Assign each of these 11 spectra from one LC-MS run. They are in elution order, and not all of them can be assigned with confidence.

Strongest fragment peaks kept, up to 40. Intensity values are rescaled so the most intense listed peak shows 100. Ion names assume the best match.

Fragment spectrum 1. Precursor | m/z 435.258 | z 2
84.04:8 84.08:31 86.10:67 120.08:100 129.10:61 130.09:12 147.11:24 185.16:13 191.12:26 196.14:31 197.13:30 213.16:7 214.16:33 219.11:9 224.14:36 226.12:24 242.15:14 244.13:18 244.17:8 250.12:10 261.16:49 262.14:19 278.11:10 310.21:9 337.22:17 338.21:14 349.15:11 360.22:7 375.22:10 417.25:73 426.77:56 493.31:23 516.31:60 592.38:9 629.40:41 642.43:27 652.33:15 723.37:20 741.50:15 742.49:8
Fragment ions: 147.11 (y1), 244.17 (y2), 242.15 (b2), 129.10 (y1-H2O), 130.09 (y1-NH3), 224.14 (b2-H2O), 214.16 (a2), 84.04 (imm. E-H2O), 84.08 (imm. K-NH3)
What it could be:
1) K(prop)GEK(prop)APK | 40%
2) something else | 60%

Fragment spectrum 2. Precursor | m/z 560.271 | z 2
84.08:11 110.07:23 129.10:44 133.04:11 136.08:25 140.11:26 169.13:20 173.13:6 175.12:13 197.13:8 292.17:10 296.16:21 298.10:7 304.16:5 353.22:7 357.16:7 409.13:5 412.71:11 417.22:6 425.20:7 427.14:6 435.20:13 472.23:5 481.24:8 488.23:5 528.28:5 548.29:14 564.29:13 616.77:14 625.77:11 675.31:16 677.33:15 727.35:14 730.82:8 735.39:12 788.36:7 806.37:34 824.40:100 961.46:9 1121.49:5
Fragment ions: 175.12 (y1), 304.16 (y2), 435.20 (y3), 548.29 (y4), 677.33 (y5), 806.37 (y6), 788.36 (y6-H2O), 296.16 (b2-H2O), 425.20 (b3-H2O)
What it could be:
1) EK(prop)EELMER | 90%
Modified residues: propionylation on K2; Explained intensity: 22%; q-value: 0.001

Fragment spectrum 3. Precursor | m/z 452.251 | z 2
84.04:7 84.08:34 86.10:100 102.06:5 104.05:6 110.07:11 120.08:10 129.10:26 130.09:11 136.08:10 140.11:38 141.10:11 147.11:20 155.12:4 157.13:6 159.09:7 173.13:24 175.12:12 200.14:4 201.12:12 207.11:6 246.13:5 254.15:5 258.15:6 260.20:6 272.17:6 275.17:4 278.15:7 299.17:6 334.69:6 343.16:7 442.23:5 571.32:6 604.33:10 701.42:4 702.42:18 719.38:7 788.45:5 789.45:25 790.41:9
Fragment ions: 147.11 (y1), 275.17 (y2), 604.33 (y5), 790.41 (y6), 129.10 (y1-H2O), 130.09 (y1-NH3), 258.15 (y2-NH3), 272.17 (a2), 84.04 (imm. Q-NH3), 84.08 (imm. K-NH3), 86.10 (imm. L/I), 159.09 (imm. W)
What it could be:
1) IWDTLQK | 85%
2) something else | 15%
Modified residues: none; Explained intensity: 47%

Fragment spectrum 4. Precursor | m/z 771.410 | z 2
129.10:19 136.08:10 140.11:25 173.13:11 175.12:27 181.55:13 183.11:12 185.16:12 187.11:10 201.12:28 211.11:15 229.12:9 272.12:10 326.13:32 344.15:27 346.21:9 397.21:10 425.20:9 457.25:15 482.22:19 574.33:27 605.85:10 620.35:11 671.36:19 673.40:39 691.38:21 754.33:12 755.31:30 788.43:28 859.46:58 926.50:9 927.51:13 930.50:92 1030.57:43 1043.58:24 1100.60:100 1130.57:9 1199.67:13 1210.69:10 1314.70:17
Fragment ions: 175.12 (y1), 457.25 (y4), 927.51 (y8), 671.36 (y12++), 201.12 (b2), 183.11 (b2-H2O), 173.13 (a2)
What it could be:
1) SIPSMVDGLK(cam)PGQR | 30%
2) SIPSMVD(cam)GLKPGQR | 5%
3) something else | 65%
The doubt is over which residue is modified.

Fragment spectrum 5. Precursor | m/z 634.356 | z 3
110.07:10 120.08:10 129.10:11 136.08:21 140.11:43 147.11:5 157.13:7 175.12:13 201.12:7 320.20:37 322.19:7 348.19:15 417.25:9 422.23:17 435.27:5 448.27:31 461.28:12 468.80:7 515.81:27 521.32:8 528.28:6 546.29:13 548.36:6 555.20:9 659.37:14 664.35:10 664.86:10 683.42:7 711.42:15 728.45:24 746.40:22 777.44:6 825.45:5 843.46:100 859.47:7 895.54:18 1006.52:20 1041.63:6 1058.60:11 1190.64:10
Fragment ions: 175.12 (y1), 417.25 (y3), 546.29 (y4), 659.37 (y5), 746.40 (y6), 843.46 (y7), 422.23 (y7++), 1006.52 (y8), 1190.64 (y9), 664.35 (y10++), 777.44 (y12++), 348.19 (b2), 461.28 (b3), 711.42 (b5), 895.54 (b6), 448.27 (b6++), 1058.60 (b7), 528.28 (y4-H2O), 825.45 (y7-H2O), 157.13 (a1), 320.20 (a2), 683.42 (a5), 201.12 (internal SL), 322.19 (internal HK(prop)), 435.27 (internal IHK(prop)), 548.36 (internal IIHK(prop)), 110.07 (imm. H), 136.08 (imm. Y), 664.86 (y10++ isotope)
What it could be:
1) K(prop)YIIHK(prop)YPSLELER | 75%
2) (prop)-KYIIHK(prop)YPSLELER | 10%
3) something else | 15%
The doubt is over which residue is modified.
Organism: Homo sapiens

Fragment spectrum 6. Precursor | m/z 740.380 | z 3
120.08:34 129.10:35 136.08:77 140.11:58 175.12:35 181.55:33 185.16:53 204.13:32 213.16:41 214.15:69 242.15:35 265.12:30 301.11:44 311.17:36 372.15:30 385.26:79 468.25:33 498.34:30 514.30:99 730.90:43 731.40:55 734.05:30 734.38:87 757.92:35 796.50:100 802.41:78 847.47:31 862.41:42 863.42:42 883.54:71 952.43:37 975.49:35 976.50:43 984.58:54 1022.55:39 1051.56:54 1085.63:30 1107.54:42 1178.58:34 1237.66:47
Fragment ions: 175.12 (y1), 385.26 (y3), 498.34 (y4), 796.50 (y7), 883.54 (y8), 984.58 (y9), 1085.63 (y10), 213.16 (b2), 952.43 (b9-H2O), 185.16 (a2), 136.08 (imm. Y)
What it could be:
1) VLEDDPEATYTTSGGK(prop)IPIR with an M+1 precursor | 40%
2) something else | 60%

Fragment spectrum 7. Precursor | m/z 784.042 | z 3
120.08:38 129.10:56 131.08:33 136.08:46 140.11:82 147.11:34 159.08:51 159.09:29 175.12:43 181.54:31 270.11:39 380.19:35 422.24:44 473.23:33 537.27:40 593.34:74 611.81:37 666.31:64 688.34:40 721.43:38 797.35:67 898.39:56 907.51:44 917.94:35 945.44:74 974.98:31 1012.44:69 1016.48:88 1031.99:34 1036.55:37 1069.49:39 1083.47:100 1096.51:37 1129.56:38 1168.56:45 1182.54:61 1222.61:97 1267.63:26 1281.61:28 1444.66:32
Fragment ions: 147.11 (y1), 422.24 (y3), 537.27 (y4), 666.31 (y5), 797.35 (y6), 898.39 (y7), 1012.44 (y8), 1083.47 (y9), 1182.54 (y10), 1281.61 (y11), 917.94 (y15++), 1031.99 (y17++), 1096.51 (y18++), 159.08 (b2), 1069.49 (b9), 1168.56 (b10), 1267.63 (b11), 129.10 (y1-H2O), 270.11 (b3-H2O), 131.08 (a2), 120.08 (imm. F)
What it could be:
1) ASEDLK(prop)THMVVANTMEDFQK | 90%
Modified residues: propionylation on K6; Explained intensity: 52%; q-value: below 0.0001; Organism: Homo sapiens

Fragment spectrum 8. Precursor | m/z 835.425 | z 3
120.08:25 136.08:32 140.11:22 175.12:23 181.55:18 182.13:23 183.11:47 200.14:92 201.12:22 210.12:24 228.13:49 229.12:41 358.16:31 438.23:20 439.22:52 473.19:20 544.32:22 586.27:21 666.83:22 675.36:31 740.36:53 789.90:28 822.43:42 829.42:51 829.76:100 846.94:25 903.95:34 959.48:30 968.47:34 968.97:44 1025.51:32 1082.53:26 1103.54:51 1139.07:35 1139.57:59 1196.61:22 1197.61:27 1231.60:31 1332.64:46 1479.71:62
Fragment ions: 175.12 (y1), 544.32 (y4), 675.36 (y5), 822.43 (y6), 959.48 (y7), 1103.54 (y9), 1231.60 (y10), 1332.64 (y11), 666.83 (y11++), 1479.71 (y12), 740.36 (y12++), 789.90 (y13++), 903.95 (y15++), 968.47 (y16++), 1082.53 (y18++), 1139.07 (y19++), 228.13 (b2), 210.12 (b2-H2O), 438.23 (b4-H2O), 439.22 (b4-NH3), 200.14 (a2), 829.42 (prec-H2O+++), 829.76 (prec-NH3+++), 201.12 (internal LD-CO), 229.12 (internal LD), 358.16 (internal DLE), 473.19 (internal DLED), 120.08 (imm. F), 968.97 (y16++ isotope), 1139.57 (y19++ isotope)
What it could be:
1) QVLDLEDLVFTQGSHFMANK(prop)R | 85%
2) something else | 15%
Modified residues: propionylation on K20; Explained intensity: 82%; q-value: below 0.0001; Organism: Homo sapiens

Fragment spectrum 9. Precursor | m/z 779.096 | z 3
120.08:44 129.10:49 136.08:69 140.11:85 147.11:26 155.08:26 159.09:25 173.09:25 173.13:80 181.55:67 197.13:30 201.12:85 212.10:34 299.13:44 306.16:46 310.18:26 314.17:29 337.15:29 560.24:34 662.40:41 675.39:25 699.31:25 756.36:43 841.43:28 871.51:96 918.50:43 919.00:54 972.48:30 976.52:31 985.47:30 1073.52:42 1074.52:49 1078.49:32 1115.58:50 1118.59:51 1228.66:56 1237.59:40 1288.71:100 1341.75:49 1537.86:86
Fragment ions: 662.40 (y6), 1288.71 (y11), 201.12 (b2), 173.13 (a2), 120.08 (imm. F)
What it could be:
1) TVITEEFKVPDK(prop)MVGFIIGR | 35%
2) something else | 65%

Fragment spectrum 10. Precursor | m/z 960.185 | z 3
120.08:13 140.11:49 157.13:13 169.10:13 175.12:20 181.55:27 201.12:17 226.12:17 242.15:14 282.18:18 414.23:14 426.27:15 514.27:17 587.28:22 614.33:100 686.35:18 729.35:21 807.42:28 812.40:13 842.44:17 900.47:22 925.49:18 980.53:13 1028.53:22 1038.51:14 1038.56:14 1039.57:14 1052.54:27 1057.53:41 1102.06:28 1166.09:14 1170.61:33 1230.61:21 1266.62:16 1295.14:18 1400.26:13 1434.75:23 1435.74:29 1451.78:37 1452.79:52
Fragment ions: 175.12 (y1), 614.33 (y5), 729.35 (y6), 842.44 (y7), 1057.53 (y9), 1170.61 (y10), 1451.78 (y13), 587.28 (b6), 686.35 (b7), 1434.75 (y13-NH3), 282.18 (internal PAI), 414.23 (internal TK(prop)Q), 1435.74 (y13-NH3 isotope), 1452.79 (y13 isotope)
What it could be:
1) AAMEALVVEVTK(prop)QPAIISQLDPVNER with an M+1 precursor | 40%
2) something else | 60%

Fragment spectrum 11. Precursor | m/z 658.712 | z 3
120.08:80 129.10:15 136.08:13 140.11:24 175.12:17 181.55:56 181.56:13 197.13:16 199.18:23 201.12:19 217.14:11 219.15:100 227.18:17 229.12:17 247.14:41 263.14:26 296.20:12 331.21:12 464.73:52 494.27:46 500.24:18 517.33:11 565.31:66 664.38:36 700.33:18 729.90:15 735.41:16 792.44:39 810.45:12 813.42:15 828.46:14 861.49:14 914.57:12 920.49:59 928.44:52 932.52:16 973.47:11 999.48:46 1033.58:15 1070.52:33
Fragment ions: 175.12 (y1), 331.21 (y3), 494.27 (y4), 565.31 (y5), 664.38 (y6), 735.41 (y7), 792.44 (y8), 920.49 (y10), 1033.58 (y11), 828.46 (b8), 810.45 (b8-H2O), 136.08 (imm. Y)
What it could be:
1) GMGTALK(prop)LLLGAGAVAYGVR | 80%
2) something else | 20%

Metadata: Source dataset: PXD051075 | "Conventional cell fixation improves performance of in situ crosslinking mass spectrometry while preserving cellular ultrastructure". The study's record names Escherichia coli and Homo sapiens. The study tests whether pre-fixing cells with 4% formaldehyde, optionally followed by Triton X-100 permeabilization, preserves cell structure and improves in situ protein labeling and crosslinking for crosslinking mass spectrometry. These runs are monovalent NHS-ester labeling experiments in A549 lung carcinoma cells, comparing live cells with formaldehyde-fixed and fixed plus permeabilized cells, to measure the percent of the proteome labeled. Recorded for this sample: strain: A549; material: cells; treatment: 4% formaldehyde fixation; dose: 1 mM labeling reagent; time: 30 min labeling; medium: Ham's F-12K with 10% FBS. The enzyme used for digestion was trypsin. For these measurements the instrument was Orbitrap Eclipse and fragmentation was done by HCD.